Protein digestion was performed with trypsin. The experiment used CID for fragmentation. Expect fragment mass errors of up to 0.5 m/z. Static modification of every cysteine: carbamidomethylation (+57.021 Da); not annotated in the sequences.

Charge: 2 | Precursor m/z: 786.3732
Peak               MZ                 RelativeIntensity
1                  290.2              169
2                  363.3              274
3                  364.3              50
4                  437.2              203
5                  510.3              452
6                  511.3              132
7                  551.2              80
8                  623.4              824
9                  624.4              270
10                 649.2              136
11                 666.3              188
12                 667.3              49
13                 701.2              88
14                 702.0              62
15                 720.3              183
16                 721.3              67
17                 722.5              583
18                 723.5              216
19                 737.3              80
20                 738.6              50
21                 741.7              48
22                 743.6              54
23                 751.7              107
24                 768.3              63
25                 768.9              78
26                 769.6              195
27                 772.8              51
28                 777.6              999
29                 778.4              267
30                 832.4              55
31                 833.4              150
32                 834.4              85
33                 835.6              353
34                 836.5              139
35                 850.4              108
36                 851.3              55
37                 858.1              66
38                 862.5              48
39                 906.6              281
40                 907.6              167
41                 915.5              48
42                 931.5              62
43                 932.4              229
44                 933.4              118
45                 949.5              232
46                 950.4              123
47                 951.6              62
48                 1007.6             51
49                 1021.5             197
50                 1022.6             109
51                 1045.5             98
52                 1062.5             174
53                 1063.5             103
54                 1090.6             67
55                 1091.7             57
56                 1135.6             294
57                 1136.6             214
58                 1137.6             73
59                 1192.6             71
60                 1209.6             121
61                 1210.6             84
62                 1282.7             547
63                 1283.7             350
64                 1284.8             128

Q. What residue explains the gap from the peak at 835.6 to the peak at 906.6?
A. With a residue mass of 71.0, alanine (A) matches the gap of 71.0.

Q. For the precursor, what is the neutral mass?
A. 1570.732 Da, the result of (m/z minus 1.00728) times 2.

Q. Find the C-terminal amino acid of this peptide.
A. Lysine [K].

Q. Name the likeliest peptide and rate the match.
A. CEFNDALVLFSEK
Confidence: 99%
Other candidates: -

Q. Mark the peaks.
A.
| m/z | ion |
|---|---|
| 363.3 | y3 |
| 510.3 | y4 |
| 623.4 | y5 |
| 722.5 | y6 |
| 835.6 | y7 |
| 906.6 | y8 |
| 1021.5 | y9 |
| 1135.6 | y10 |
| 1282.7 | y11 |
| 290.2 | b2 |
| 437.2 | b3 |
| 551.2 | b4 |
| 666.3 | b5 |
| 737.3 | b6 |
| 850.4 | b7 |
| 949.5 | b8 |
| 1062.5 | b9 |
| 1209.6 | b10 |
| 649.2 | b5-NH3 |
| 720.3 | b6-NH3 |
| 832.4 | b7-H2O |
| 833.4 | b7-NH3 |
| 931.5 | b8-H2O |
| 932.4 | b8-NH3 |
| 1045.5 | b9-NH3 |
| 1192.6 | b10-NH3 |
| 777.6 | p-H2O²⁺ |
| 364.3 | y3 iso1 |
| 511.3 | y4 iso1 |
| 624.4 | y5 iso1 |
| 667.3 | b5 iso1 |
| 721.3 | b6-NH3 iso1 |
| 723.5 | y6 iso1 |
| 834.4 | b7-NH3 iso1 |
| 836.5 | y7 iso1 |
| 851.3 | b7 iso1 |
| 907.6 | y8 iso1 |
| 933.4 | b8-NH3 iso1 |
| 950.4 | b8 iso1 |
| 1022.6 | y9 iso1 |
| 1063.5 | b9 iso1 |
| 1136.6 | y10 iso1 |
| 1210.6 | b10 iso1 |
| 1283.7 | y11 iso1 |

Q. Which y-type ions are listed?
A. y3, y4, y5, y6, y7, y8, y9, y10 and y11.